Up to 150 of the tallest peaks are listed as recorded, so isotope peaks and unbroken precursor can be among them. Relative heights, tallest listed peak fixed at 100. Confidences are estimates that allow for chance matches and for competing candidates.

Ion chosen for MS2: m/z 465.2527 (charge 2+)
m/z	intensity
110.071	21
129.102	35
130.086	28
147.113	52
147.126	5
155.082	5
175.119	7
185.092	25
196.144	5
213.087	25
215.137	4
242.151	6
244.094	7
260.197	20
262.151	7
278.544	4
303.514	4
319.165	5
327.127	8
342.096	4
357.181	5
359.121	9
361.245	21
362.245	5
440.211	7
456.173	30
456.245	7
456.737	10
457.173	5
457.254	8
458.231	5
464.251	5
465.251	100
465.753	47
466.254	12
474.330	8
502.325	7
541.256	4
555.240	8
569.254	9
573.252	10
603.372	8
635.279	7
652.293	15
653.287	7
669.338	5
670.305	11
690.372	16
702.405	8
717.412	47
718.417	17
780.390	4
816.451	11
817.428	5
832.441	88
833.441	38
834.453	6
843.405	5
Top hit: PDNEITIK
Estimated probability: 99%
Runners-up: none close
Mods: none
Theoretical neutral mass: 928.4866 Da
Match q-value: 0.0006
Protein match: Cell growth-regulating nucleolar protein (LYAR, Q9NX58)
Position in protein: 323-330
Species: Homo sapiens
Observed mass: 928.491 Da
Specificity: one end was not made by the enzyme
Order not shown by the fragments: none
Matched peaks: 129.102 y1-H2O, 130.086 y1-NH3, 147.113 y1, 185.092 a2, 213.087 b2, 215.137 internal-IT, 244.094 internal-NE, 260.197 y2, 327.127 b3, 359.121 internal-DNE, 361.245 y3, 362.245 y3 M+1, 456.173 b4, 456.245 prec-H2O++, 456.737 prec-NH3++, 457.173 b4 M+1, 465.251 prec++, 465.753 prec++ M+1, 466.254 prec++ M+2, 474.330 y4, 569.254 b5, 603.372 y5, 652.293 b6-H2O, 670.305 b6, 717.412 y6, 718.417 y6 M+1, 832.441 y7, 833.441 y7 M+1

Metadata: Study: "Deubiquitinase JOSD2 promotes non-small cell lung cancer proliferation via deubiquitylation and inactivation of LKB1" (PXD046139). The sample comes from Homo sapiens. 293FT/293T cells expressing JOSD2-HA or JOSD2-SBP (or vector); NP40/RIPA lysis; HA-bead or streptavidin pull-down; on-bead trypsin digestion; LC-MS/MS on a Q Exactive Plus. Sample conditions: material: cell lysate affinity pull-down. Digested with trypsin. MS instrument: Q Exactive Plus | fragmentation: HCD.